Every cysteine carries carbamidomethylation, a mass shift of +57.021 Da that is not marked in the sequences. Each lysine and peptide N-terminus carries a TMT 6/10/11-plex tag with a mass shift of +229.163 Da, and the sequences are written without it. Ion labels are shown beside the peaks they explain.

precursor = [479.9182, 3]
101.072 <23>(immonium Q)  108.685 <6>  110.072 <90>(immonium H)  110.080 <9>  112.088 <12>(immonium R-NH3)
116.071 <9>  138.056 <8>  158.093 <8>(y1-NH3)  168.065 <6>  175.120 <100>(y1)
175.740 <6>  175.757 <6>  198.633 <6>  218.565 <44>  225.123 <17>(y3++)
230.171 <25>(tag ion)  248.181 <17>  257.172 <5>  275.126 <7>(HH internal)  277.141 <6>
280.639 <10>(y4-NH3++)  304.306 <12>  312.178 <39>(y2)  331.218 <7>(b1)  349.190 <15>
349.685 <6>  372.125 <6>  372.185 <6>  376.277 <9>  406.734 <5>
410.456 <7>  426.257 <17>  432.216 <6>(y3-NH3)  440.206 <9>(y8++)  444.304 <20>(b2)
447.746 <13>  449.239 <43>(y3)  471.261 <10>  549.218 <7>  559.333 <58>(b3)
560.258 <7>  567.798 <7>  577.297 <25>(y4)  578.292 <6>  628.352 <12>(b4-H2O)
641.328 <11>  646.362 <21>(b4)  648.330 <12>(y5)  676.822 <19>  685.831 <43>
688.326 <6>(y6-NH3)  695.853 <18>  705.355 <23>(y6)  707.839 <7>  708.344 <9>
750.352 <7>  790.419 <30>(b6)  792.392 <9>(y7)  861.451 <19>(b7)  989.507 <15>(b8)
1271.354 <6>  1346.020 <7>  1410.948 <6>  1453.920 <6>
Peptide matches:
* TLDSSGAQHHR	almost certain
Mods: only the fixed ones | Source protein: BUD13 homolog (Bud13, Q4QQU1) | Taxon: Rattus norvegicus | Measured neutral mass: 1436.733 Da | Order not shown by the fragments: none

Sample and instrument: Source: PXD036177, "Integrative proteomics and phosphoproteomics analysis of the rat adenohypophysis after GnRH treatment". Sample origin: Rattus norvegicus. Sample details: material: adenohypophysis; multiplexed conditions: negative control and GnRH (gonadorelin) treated. Proteolysis: trypsin. Mass spectrometer Q Exactive HF, fragmentation HCD.